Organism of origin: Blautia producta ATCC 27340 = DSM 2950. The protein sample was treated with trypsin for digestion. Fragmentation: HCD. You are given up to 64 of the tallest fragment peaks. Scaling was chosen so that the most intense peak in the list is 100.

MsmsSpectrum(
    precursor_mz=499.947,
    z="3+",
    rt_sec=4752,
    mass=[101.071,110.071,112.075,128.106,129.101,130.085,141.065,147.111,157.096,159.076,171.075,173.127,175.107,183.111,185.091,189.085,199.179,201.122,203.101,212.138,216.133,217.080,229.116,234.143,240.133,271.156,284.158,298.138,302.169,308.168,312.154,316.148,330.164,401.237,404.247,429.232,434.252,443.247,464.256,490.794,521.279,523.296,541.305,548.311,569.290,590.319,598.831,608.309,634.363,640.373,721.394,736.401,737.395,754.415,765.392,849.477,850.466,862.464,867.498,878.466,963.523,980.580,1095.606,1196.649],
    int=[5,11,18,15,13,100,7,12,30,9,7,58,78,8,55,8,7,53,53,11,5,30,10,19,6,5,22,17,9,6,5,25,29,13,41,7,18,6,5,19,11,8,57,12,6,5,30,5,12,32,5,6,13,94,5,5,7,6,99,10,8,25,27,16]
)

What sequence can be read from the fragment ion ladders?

The neutral mass is 1496.819 Da for the 3+ precursor at m/z 499.947.

y ions, from the C-terminus, starting at water plus a proton (19.018):
y1 147.111: +128.093 = K
y2 234.143: +87.032 = S
y4 404.247: +170.104 = a gap, perhaps A + V, or G + L/I
y5 541.305: +137.058 = H
y6 640.373: +99.068 = V
y7 754.415: +114.042 = N
y8 867.498: +113.083 = L/I
y9 980.580: +113.082 = L/I
y10 1095.606: +115.026 = D
y11 1196.649: +101.043 = T
The whole peptide (MH+) lies 301.18 above the last y ion, matching an unresolved gap

Start at 1.007 (a proton) and follow the b series from the N-terminus:
b2 203.101: +202.094 = a gap, perhaps A + M, or C + V, or T + T
b3 302.169: +99.068 = V

These steps get as far as <202.094>VTDLLNVH<170.104>SK, leaving the gaps open. L = Leu or Ile.

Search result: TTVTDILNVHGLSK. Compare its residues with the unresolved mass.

TT accounts for the 202.094 gap (calc. 202.095).
GL accounts for the 170.104 gap (calc. 170.106).
Calculated mass 1496.820 Da; observed 1496.819 Da.

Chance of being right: 99%
Identified fragments: 130.085 y1-NH3, 867.498 y8, 754.415 y7, 175.107 a2, 173.127 int. TV-CO, 541.305 y5, 185.091 b2-H2O, 203.101 b2, 201.122 int. TV, 404.247 y4, 640.373 y6, 598.831 y11(2+), 217.080 int. TD, 330.164 int. TDI, 1095.606 y10, 316.148 int. VTD, 980.580 y9, 284.158 b3-H2O, 490.794 y9(2+), 234.143 y2, 434.252 y8(2+), 298.138 int. VTD-H2O, 1196.649 y11, 737.395 y7-NH3, 129.101 y1-H2O, 548.311 y10(2+), 147.111 y1, 110.071 imm. H, 229.116 int. DI, 302.169 b3, 183.111 int. TV-H2O, 523.296 y5-H2O, 189.085 int. TD-CO, 429.232 int. VTDI, 850.466 y8-NH3, 736.401 y7-H2O, 308.168 int. HGL, 443.247 int. TDIL, 464.256 int. LNVH, 216.133 y2-H2O, 312.154 int. TDI-H2O, 271.156 y5(2+), 590.319 y11-NH3(2+)